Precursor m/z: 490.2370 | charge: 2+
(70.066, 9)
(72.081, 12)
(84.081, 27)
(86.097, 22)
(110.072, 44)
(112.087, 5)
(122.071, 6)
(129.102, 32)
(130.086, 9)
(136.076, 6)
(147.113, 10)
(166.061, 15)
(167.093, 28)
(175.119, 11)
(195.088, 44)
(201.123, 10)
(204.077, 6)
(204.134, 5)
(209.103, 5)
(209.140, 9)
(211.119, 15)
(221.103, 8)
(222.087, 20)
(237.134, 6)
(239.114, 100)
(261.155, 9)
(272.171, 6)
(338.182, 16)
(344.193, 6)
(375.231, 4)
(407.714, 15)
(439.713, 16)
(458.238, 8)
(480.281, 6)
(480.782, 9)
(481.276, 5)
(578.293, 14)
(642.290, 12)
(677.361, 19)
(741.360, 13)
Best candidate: THVSFM(ox)GGK, probability 0.99
Molecular formula: C42H66N12O13S; Monoisotopic mass: 978.4593 Da; Explained intensity: 65%; Protein: Thiol:disulfide interchange protein (dsbA, B6ENZ4); Protein positions: 83-91; Protein's organism: Aliivibrio salmonicida
What each peak is:
239.114	b2
110.072	imm(H)
129.102	y1-H2O
84.081	imm(K-NH3)
677.361	y7-CH4SO
338.182	b3
439.713	y8²⁺
407.714	y8-CH4SO²⁺
211.119	a2
578.293	y6-CH4SO
741.360	y7
72.081	imm(V)
642.290	y6
147.113	y1
261.155	y3
209.140	int. HV-CO
130.086	y1-NH3
458.238	parent-CH4SO²⁺
221.103	b2-H2O
237.134	int. HV
344.193	y4-CH4SO
204.134	y2

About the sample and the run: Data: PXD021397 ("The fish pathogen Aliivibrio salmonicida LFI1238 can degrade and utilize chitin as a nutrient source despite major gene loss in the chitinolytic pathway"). Source species: Aliivibrio salmonicida LFI1238. The sample: strain: LFI1238; medium: minimal medium with 1% beta-chitin as sole carbon source; time: mid-exponential phase. Proteolysis was carried out with trypsin. Measured on Q Exactive (HCD).